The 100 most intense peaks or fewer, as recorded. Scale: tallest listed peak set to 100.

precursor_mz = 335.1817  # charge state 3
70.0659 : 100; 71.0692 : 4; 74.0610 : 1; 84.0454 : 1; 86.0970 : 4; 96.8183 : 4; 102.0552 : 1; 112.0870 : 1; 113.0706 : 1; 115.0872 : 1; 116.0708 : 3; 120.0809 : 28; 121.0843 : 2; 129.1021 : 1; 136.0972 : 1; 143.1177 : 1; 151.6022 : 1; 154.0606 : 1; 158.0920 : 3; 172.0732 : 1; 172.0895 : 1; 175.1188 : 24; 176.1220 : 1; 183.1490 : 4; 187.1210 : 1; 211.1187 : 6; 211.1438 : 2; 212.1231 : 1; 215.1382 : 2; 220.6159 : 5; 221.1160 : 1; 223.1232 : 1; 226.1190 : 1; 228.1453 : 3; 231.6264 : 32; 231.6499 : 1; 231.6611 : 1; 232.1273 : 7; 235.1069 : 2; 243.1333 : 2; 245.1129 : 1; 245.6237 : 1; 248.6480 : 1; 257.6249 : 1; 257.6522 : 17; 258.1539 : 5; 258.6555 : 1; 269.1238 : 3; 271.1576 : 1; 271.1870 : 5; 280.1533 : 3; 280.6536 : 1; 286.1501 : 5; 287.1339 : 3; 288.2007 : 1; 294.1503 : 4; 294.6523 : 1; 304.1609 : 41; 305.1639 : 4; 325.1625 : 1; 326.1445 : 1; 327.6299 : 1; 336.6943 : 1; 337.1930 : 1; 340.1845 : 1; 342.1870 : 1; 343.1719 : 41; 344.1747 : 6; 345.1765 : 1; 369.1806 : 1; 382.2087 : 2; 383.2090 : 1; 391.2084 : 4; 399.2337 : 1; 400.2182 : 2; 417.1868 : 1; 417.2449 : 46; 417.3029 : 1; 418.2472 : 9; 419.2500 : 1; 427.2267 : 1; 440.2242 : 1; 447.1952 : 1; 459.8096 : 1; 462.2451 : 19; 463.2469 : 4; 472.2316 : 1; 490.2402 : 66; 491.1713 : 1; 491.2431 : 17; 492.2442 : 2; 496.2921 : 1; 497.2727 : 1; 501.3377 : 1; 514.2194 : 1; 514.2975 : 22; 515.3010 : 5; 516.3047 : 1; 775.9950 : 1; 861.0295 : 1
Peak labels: y1 +R = 175.1188; y2 +E = 304.1609; y3 +L = 417.2449; y4 +P = 514.2975; y4++ = 257.6522; b2 +AR = 228.1453; b3 +D = 343.1719; b3++ = 172.0895; b4 +F = 490.2402; b4++ = 245.6237; b5++ +P = 294.1503; y1-NH3 = 158.0920; y2-H2O = 286.1501; y2-NH3 = 287.1339; y3-H2O = 399.2337; y3-NH3 = 400.2182; y4-H2O = 496.2921; y4-NH3 = 497.2727; y4-H2O++ = 248.6480; b2-NH3 = 211.1187; b3-H2O = 325.1625; b3-NH3 = 326.1445; b4-H2O = 472.2316; a4 = 462.2451; int. PL-CO = 183.1490; int. PL = 211.1438; int. LE-CO = 215.1382; int. LE = 243.1333; int. PLE = 340.1845; P immonium = 70.0659; E-H2O immonium = 84.0454; L/I immonium = 86.0970; E immonium = 102.0552; R-NH3 immonium = 112.0870; F immonium = 120.0809; P immonium M+1 = 71.0692; F immonium M+1 = 121.0843; y1 M+1 = 176.1220; b2-NH3 M+1 = 212.1231; y4++ M+1 = 258.1539; y4++ M+2 = 258.6555; b5++ M+1 = 294.6523; y2 M+1 = 305.1639; b3 M+1 = 344.1747; b3 M+2 = 345.1765; y3 M+1 = 418.2472; y3 M+2 = 419.2500; a4 M+1 = 463.2469; b4 M+1 = 491.2431; b4 M+2 = 492.2442; y4 M+1 = 515.3010; y4 M+2 = 516.3047
Call: ARDFPLER (99%)
Formula: C44H70N14O13
Mass error: -1.4 ppm
Bond coverage: 6 of 7

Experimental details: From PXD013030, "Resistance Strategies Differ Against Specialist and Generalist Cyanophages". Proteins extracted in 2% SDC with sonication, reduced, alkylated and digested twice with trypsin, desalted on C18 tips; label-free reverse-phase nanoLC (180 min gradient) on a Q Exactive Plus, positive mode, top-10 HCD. Sample conditions: organism: Synechococcus; treatment: cyanophage infection. The proteins were cleaved with trypsin. Fragmentation: HCD.